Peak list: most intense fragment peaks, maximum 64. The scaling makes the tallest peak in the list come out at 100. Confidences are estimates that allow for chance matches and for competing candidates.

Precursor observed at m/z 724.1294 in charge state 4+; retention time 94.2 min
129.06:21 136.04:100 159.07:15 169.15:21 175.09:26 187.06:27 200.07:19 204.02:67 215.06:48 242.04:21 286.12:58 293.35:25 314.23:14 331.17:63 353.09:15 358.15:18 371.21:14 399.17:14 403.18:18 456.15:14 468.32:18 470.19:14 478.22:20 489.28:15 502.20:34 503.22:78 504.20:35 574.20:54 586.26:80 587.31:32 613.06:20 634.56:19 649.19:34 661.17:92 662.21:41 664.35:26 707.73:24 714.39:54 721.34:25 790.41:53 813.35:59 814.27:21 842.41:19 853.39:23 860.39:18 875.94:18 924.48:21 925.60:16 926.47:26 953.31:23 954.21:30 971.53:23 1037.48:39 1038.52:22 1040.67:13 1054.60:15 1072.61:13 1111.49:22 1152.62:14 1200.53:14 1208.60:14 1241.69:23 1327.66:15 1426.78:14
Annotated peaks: y1 (175.09); y3 (331.17); y5 (503.22); y6 (574.20); y7 (661.17); y8 (790.41); y9 (953.31); y12 (1208.60); y19^3+ (664.35); b2 (215.06); b3 (286.12); b4 (399.17); b4^2+ (200.07); b17^3+ (586.26); b19^2+ (971.53); y3-17 (314.23); a2 (187.06); a4 (371.21); imm. Y (136.04); y5 isotope (504.20); y7 isotope (662.21)
Peptide: VDALSTLGFPDKDKVVAALYESAGDVGR
Match probability: 99%
Modified residues: none | Chemical formula: C128H205N33O43 | Precursor mass error: +0.5 ppm

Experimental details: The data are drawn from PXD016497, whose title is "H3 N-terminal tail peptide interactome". Organism of origin: Xenopus laevis. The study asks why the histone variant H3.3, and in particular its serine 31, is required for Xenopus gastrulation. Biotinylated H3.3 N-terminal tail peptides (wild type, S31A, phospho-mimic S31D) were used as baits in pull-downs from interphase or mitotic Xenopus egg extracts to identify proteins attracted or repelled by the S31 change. Sample conditions: material: egg extract; extract: biotinylated H3.3 N-terminal tail peptide pull-down, streptavidin beads. Peptides were generated by digestion with trypsin. The measurements used Orbitrap Fusion as the mass spectrometer and HCD for fragmentation. Fragment m/z values are accurate only to about 0.5.